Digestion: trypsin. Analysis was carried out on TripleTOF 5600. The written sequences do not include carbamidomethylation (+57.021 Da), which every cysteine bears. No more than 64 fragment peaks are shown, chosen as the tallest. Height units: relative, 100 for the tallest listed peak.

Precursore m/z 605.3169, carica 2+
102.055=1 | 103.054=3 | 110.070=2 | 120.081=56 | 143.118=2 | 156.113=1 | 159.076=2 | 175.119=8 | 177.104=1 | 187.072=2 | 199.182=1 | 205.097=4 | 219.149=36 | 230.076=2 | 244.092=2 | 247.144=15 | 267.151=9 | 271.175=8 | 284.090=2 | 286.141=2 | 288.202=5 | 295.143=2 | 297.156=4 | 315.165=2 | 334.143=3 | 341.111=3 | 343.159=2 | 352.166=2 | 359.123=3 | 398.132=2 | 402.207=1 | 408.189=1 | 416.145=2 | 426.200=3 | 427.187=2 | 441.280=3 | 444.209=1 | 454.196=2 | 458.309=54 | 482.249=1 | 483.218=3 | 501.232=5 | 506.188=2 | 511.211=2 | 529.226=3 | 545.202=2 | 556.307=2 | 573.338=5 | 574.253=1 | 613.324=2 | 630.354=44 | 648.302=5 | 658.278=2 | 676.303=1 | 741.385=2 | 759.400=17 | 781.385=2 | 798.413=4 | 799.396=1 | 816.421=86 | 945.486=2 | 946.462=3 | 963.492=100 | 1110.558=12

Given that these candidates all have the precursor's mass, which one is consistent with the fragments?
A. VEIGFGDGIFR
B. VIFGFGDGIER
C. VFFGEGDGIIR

Option C. Matched b and y ions by option: 2 for A, 2 for B and 11 for C.

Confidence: high
Peak labels: 175.12 -> y1 +R, 288.20 -> y2 +I, 458.31 -> y4 +GI, 573.34 -> y5 +D, 630.35 -> y6 +G, 759.40 -> y7 +E, 816.42 -> y8 +G, 963.49 -> y9 +F, 482.25 -> y9(2+), 1110.56 -> y10 +F, 247.14 -> b2 +VF, 271.18 -> y2-17, 441.28 -> y4-17, 556.31 -> y5-17, 613.32 -> y6-17, 741.39 -> y7-18, 798.41 -> y8-18, 799.40 -> y8-17, 945.49 -> y9-18, 946.46 -> y9-17, 219.15 -> a2, 159.08 -> int(GE-28), 177.10 -> int(FG-28), 187.07 -> int(GE), 205.10 -> int(FG), 230.08 -> int(GDG), 244.09 -> int(GEG), 267.15 -> int(FF-28), 286.14 -> int(DGI), 295.14 -> int(FF), 343.16 -> int(GDGI), 352.17 -> int(FFG), 102.06 -> immonium E, 120.08 -> immonium F